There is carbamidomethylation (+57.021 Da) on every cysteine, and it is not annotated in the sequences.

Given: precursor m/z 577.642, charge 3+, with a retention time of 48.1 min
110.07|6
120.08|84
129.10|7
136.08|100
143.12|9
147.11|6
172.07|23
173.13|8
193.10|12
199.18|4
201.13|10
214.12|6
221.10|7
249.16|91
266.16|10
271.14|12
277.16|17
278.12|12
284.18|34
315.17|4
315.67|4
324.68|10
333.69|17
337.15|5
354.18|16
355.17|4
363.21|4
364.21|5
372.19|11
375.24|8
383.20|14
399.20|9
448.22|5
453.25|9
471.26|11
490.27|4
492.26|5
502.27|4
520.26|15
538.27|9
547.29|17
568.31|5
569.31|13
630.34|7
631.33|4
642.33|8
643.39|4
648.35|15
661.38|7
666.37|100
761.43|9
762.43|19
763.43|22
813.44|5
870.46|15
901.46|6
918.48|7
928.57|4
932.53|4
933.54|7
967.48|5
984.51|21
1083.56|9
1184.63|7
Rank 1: YIGNVTVNGFPGIDHK (0.99)
Molecular formula: C79H119N21O23
Matched intensity: 76%
Bonds covered: 12 of 15
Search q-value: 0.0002
Neutral mass: 1729.904 Da
Order not shown by the fragments: Y1-I2, G3-N4, G12-I13
Fragment annotation:
147.11 → y1
284.18 → y2
399.20 → y3
569.31 → y5
666.37 → y6
333.69 → y6(2+)
813.44 → y7
870.46 → y8
984.51 → y9
1083.56 → y10
1184.63 → y11
277.16 → b2
448.22 → b4
547.29 → b5
918.48 → b9
129.10 → y1-H2O
266.16 → y2-H2O
648.35 → y6-H2O
324.68 → y6-H2O(2+)
967.48 → y9-NH3
630.34 → b6-H2O
901.46 → b9-NH3
249.16 → a2
172.07 → internal-GN
173.13 → internal-VT-CO
201.13 → internal-VT
214.12 → internal-NV
271.14 → internal-GNV
315.17 → internal-NVT
372.19 → internal-GNVT
383.20 → internal-PGID
520.26 → internal-PGIDH
110.07 → imm(H)
120.08 → imm(F)
136.08 → imm(Y)

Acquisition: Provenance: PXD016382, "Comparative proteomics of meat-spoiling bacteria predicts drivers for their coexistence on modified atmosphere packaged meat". Sample conditions: material: bacterial cells; medium: meat simulation medium; time: exponential growth phase. Protein cleavage by trypsin. Run on Q Exactive HF-X, fragmented with HCD.